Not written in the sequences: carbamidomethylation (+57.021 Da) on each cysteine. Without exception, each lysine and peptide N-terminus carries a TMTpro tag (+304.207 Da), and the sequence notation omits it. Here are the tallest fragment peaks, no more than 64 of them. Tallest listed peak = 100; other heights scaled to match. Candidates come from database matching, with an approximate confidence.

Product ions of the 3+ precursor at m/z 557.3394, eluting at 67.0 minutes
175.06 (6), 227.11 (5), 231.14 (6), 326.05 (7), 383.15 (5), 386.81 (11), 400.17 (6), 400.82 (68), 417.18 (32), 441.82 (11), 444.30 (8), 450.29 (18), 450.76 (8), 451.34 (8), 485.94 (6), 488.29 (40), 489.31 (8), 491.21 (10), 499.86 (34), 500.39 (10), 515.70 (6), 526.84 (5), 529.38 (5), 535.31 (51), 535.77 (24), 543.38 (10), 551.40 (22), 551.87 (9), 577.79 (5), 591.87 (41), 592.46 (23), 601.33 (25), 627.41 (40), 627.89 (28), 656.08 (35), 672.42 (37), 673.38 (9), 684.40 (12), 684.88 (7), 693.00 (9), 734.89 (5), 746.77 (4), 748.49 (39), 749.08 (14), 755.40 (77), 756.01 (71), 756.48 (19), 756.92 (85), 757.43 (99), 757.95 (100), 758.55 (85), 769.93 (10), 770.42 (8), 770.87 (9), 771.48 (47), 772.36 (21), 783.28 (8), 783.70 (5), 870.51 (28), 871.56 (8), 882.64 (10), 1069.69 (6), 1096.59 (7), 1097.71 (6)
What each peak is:
* 175.06 = y1
* 417.18 = y4
* 488.29 = y5
* 601.33 = y6
* 672.42 = y7
* 771.48 = y8
* 870.51 = y9
* 1096.59 = y11
* 231.14 = b1^2
* 400.82 = b4^2
* 450.29 = b5^2
* 499.86 = b6^2
* 1069.69 = b7
* 535.31 = b7^2
* 591.87 = b8^2
* 627.41 = b9^2
* 656.08 = b10^2
* 684.40 = b11^2
* 748.49 = b12^2
* 400.17 = y4-17
* 882.64 = b5-17
* 551.40 = precursor-18^3
* 489.31 = y5 iso1
* 673.38 = y7 iso1
* 772.36 = y8 iso1
* 871.56 = y9 iso1
Leading candidate: RIPEVVAIAGGQR (0.99)
Modified residues: only the fixed ones | Monoisotopic mass: 1668.9960 Da | Mass error: +0.2 ppm | Intensity explained: 44% | Backbone bonds with an ion: 11 of 12 | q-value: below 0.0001 | Observed mass: 1668.996 Da

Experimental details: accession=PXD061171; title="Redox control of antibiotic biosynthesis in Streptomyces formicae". Origin (species): Streptomyces formicae. Experimental condition: material: whole-cell biomass; medium: SFM agar; time: 5 days growth. Cleaved with trypsin. Setup: Orbitrap Eclipse, CID. Fragment m/z values are accurate only to about 0.5.